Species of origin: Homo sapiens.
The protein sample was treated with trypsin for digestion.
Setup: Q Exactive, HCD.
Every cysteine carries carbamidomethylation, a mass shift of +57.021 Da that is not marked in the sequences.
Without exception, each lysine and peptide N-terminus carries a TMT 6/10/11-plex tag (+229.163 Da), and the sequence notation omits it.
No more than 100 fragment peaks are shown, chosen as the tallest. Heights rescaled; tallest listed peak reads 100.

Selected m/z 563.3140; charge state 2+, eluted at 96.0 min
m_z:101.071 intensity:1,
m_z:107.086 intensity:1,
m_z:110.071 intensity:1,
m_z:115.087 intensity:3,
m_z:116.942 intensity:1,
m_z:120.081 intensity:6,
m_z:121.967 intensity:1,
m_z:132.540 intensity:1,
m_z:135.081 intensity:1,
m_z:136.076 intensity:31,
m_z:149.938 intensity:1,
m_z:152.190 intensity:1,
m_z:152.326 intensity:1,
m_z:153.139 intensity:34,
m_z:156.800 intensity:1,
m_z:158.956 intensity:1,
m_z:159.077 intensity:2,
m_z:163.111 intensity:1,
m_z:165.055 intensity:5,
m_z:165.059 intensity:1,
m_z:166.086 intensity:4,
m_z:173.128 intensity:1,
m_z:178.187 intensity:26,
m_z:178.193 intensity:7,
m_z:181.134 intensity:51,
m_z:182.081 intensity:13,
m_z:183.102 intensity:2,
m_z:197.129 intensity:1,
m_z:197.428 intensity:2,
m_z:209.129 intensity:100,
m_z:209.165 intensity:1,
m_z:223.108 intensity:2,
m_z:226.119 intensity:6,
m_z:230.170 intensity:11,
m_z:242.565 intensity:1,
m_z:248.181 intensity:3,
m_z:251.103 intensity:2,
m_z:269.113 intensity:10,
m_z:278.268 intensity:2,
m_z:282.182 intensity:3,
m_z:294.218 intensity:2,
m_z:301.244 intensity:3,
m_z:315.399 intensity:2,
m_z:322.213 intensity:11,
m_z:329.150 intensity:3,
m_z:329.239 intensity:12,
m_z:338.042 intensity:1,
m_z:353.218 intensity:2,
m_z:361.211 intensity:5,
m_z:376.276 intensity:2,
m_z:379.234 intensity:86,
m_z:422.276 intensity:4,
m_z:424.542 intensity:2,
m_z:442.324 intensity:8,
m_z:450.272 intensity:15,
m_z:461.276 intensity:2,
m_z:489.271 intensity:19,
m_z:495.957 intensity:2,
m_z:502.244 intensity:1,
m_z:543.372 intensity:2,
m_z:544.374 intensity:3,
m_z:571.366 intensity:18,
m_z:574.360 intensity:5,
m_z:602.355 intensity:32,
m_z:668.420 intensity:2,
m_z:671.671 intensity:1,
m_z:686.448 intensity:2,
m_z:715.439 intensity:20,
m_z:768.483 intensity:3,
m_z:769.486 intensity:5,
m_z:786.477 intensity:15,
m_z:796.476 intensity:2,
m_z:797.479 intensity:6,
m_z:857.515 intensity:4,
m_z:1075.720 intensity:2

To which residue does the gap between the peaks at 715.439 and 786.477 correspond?
The residue matching the gap of 71.038 is alanine (A), residue mass 71.037.

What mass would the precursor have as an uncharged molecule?
That works out to 1124.613 Da: (m/z − 1.00728) × 2.

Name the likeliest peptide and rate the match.
#1 MQLLAASY (99%)

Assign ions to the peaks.
182.081 y(1)
269.113 y(2)
361.211 b(1)
489.271 b(2)
602.355 b(3)
715.439 b(4)
786.477 b(5)
857.515 b(6)
251.103 y(2)-H2O
461.276 a(2)
574.360 a(3)
101.071 imm(Q)
136.076 imm(Y)
230.170 whole tag

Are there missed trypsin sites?
No, none.

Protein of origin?
Spectrin beta chain, erythrocytic (SPTB, P11277), residues 1790 to 1797.

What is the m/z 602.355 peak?
m/z 602.355 is b(3): the first 3 residues (MQL), charge 1+.

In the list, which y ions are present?
y1 and y2.